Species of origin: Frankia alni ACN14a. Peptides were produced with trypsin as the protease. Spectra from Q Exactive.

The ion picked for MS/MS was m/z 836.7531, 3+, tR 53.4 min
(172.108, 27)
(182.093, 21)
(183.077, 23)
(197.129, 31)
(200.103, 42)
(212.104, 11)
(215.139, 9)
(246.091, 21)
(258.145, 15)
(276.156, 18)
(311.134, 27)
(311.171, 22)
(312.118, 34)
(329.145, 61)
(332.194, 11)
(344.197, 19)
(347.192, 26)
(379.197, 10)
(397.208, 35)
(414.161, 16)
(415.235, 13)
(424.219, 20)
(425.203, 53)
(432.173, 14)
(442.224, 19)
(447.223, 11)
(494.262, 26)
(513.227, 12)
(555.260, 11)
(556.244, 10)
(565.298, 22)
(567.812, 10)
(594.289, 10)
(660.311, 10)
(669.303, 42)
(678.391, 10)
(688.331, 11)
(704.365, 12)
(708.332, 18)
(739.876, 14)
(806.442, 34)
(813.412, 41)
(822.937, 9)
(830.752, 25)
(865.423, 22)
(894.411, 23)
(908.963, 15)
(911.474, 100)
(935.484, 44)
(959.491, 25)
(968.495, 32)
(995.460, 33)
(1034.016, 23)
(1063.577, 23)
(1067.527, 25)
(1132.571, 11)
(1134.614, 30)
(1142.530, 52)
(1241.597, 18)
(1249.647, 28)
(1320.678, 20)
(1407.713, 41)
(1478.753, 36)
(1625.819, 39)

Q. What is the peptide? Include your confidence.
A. QAEIMNPVFASADAKEGALAFAEK
Assignment confidence: 99%

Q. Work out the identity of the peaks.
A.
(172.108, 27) [a2]
(182.093, 21) [b2-H2O]
(183.077, 23) [b2-NH3]
(197.129, 31) [internal PV]
(200.103, 42) [b2]
(212.104, 11) [internal NP]
(215.139, 9) [unassigned]
(246.091, 21) [internal MN]
(258.145, 15) [y2-H2O]
(276.156, 18) [y2]
(311.134, 27) [b3-H2O]
(311.171, 22) [internal NPV]
(312.118, 34) [b3-NH3]
(329.145, 61) [b3]
(332.194, 11) [unassigned]
(344.197, 19) [internal PVF]
(347.192, 26) [y3]
(379.197, 10) [unassigned]
(397.208, 35) [unassigned]
(414.161, 16) [unassigned]
(415.235, 13) [internal PVFA]
(424.219, 20) [b4-H2O]
(425.203, 53) [b4-NH3]
(432.173, 14) [unassigned]
(442.224, 19) [unassigned]
(447.223, 11) [unassigned]
(494.262, 26) [y4]
(513.227, 12) [unassigned]
(555.260, 11) [b5-H2O]
(556.244, 10) [b5-NH3]
(565.298, 22) [y5]
(567.812, 10) [y11++]
(594.289, 10) [unassigned]
(660.311, 10) [unassigned]
(669.303, 42) [b6-H2O]
(678.391, 10) [unassigned]
(688.331, 11) [unassigned]
(704.365, 12) [y14++]
(708.332, 18) [unassigned]
(739.876, 14) [y15++]
(806.442, 34) [y8]
(813.412, 41) [y16++]
(822.937, 9) [unassigned]
(830.752, 25) [parent-H2O+++]
(865.423, 22) [b8-H2O]
(894.411, 23) [unassigned]
(908.963, 15) [unassigned]
(911.474, 100) [y18++]
(935.484, 44) [y9]
(959.491, 25) [y19-H2O++]
(968.495, 32) [y19++]
(995.460, 33) [unassigned]
(1034.016, 23) [y20++]
(1063.577, 23) [y10]
(1067.527, 25) [unassigned]
(1132.571, 11) [unassigned]
(1134.614, 30) [y11]
(1142.530, 52) [unassigned]
(1241.597, 18) [b12-H2O]
(1249.647, 28) [y12]
(1320.678, 20) [y13]
(1407.713, 41) [y14]
(1478.753, 36) [y15]
(1625.819, 39) [y16]

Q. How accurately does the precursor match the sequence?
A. m/z (calc) = 836.7528; error = +0.3 ppm.

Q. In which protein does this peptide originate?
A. Enoyl-CoA hydratase (FRAAL3799, Q0RJ70), residues 223 to 246.

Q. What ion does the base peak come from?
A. The annotation at m/z 911.474 is y18++, which stands for the last 18 residues (PVFASADAKEGALAFAEK), charge 2+.